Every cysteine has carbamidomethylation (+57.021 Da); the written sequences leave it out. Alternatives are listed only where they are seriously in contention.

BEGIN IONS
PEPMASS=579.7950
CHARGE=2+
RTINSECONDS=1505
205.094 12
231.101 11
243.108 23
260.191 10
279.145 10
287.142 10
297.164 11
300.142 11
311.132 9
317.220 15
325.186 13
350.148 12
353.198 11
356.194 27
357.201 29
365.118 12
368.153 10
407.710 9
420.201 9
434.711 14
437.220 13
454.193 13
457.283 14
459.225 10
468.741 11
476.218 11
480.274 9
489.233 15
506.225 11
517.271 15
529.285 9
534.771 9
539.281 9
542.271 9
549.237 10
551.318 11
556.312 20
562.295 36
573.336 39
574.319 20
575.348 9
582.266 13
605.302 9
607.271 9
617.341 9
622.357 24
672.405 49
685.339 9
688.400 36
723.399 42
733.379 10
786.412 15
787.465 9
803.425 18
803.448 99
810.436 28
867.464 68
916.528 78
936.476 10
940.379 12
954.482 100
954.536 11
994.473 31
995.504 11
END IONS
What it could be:
1) GFSGSTAAYGLK 0.99
Mods: none
Share of listed intensity explained: 30%
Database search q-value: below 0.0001
Measured neutral mass: 1157.575 Da
What each peak is: 317.220 -> y3 +GLK, 480.274 -> y4 +Y, 551.318 -> y5 +A, 622.357 -> y6 +A, 723.399 -> y7 +T, 810.436 -> y8 +S, 867.464 -> y9 +G, 954.482 -> y10 +S, 205.094 -> b2 +GF, 353.198 -> y7-H2O 2+, 936.476 -> y10-H2O, 468.741 -> y10-H2O 2+, 542.271 -> y11-H2O 2+, 994.473 -> b11-H2O
Likely also present: NQIMVLQGQK [z=2] - 243.108 -> b2, 356.194 -> b3, 573.336 -> y5, 672.405 -> y6, 803.448 -> y7, 916.528 -> y8

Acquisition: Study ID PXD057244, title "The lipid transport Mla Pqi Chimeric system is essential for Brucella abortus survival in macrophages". The sample material stems from Brucella abortus. Conditions of this sample: material: cell lysate; extract: Strep-tag affinity pull-down of MpcA (MagStrep XT beads). The digest was prepared with trypsin. The experiment used timsTOF Pro as its mass spectrometer.